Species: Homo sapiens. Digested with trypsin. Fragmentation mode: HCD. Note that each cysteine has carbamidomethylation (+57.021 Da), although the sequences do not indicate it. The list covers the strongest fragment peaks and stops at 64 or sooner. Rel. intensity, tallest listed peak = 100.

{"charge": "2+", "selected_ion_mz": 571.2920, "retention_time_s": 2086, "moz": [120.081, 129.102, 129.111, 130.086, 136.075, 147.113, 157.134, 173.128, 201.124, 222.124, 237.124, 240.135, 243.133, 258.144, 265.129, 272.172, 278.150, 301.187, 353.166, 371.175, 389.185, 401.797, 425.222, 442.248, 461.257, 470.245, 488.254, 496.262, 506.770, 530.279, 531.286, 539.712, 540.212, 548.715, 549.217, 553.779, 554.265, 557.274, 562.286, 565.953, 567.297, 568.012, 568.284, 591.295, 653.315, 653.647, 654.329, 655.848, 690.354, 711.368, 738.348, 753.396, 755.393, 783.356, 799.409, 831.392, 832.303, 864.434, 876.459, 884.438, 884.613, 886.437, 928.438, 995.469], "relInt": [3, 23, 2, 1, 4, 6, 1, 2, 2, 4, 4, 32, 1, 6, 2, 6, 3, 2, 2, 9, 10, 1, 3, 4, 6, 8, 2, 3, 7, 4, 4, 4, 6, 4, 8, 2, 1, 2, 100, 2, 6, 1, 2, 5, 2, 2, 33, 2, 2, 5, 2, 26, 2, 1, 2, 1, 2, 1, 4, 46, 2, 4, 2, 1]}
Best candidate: EKMVSAAFMK [99%]
Mods: none; Elemental formula: C50H84N12O14S2; Monoisotopic mass: 1140.5671 Da; Precursor error: +2.0 ppm; Species: Homo sapiens; Stretches of unproven order: none
Marked peaks:
immonium F 120.081
y1-H2O 129.102
y1-NH3 130.086
y1 147.113
b2-H2O 240.135
b2 258.144
y2 278.150
b3-H2O 371.175
b3 389.185
y3 425.222
b4-H2O 470.245
b4 488.254
y4 496.262
y9²⁺ 506.770
b5-H2O 557.274
parent-H2O²⁺ 562.286
y5 567.297
y6 654.329
y7 753.396
b8 864.434
y8 884.438
b9 995.469